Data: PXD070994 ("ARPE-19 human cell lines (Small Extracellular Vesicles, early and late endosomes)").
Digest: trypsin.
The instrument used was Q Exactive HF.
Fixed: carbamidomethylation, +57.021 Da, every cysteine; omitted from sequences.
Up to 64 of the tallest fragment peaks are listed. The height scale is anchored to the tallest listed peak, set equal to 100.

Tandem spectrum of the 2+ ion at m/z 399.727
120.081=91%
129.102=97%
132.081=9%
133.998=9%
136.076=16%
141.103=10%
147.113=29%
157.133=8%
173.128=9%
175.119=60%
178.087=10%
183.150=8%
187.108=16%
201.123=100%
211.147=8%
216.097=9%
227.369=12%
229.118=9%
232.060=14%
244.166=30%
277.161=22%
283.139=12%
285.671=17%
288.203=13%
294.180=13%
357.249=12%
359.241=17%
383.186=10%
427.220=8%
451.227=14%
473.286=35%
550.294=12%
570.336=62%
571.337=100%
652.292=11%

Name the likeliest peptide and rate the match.
DIPNAIR
Est. probability: 0.98
Also possible: nothing close

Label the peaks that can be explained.
175.119  y1
201.123  a2
229.118  b2
277.161  y5-NH3^2
283.139  internal PNA
285.671  y5^2
288.203  y2
359.241  y3
473.286  y4
570.336  y5

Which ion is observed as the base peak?
m/z 201.123 represents a2, namely the first 2 residues (DI), charge 1+, minus CO.